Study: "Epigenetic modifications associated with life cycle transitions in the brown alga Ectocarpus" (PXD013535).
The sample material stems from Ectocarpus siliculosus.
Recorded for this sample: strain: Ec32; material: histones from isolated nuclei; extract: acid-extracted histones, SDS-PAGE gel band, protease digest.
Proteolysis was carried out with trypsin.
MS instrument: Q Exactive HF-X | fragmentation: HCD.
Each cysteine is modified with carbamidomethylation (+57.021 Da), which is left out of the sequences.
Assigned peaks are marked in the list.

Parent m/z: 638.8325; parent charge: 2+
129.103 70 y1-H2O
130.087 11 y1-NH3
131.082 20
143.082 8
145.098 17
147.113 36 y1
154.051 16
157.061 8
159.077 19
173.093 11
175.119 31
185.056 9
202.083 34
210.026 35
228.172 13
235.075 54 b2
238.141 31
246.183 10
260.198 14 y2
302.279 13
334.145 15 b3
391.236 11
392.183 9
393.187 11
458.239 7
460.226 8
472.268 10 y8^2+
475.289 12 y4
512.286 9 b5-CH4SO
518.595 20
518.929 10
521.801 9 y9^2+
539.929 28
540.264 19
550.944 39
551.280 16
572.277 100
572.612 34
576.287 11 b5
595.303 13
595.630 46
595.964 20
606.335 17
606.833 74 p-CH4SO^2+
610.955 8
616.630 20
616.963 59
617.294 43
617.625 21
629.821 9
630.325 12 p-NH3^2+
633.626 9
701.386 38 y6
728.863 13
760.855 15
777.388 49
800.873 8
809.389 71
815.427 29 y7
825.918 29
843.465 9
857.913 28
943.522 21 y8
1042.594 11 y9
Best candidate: SM(ox)VKNPETNLK 99%
Chemical formula: C53H93N15O19S; Theoretical neutral mass: 1275.6493 Da; Backbone bonds with an ion: 7 of 10; Source protein: Glyceraldehyde-3-phosphate dehydrogenase (GAP, D7FSU9); Observed mass: 1275.650 Da; Order not shown by the fragments: S1-M2, P6-E7, T8-N9